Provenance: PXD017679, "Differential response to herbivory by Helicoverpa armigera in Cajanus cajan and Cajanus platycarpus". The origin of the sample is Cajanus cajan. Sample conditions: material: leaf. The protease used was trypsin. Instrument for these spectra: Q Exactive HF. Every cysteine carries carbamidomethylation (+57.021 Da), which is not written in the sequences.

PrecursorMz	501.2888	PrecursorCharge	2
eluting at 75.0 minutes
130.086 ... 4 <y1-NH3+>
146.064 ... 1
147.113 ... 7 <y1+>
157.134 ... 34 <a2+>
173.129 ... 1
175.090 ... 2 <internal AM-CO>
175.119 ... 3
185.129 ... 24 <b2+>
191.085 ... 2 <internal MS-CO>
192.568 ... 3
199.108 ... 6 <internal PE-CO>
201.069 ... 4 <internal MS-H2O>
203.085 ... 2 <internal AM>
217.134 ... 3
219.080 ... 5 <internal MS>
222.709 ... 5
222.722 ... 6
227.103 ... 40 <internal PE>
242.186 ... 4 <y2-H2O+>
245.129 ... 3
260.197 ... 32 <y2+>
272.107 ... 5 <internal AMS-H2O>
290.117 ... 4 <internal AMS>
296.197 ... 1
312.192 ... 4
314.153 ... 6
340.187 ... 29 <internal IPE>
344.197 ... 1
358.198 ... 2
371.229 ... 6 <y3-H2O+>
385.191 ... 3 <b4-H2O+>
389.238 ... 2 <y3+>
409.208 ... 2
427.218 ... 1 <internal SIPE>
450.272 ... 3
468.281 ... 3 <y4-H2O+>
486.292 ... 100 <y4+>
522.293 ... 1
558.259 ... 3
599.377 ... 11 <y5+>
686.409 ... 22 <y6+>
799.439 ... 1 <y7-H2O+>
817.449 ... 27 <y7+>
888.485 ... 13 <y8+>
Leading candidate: LAMSIPEIK
Match probability: 99%
Molecular formula: C45H80N10O13S | Error: +0.3 ppm | Matched intensity: 89% | Backbone bonds with an ion: 8 of 8 | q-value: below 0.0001 | Protein match: glycerophosphodiester phosphodiesterase (KK1_014947, A0A151SXR3) | Taxon: Cajanus cajan | Stretches of unproven order: none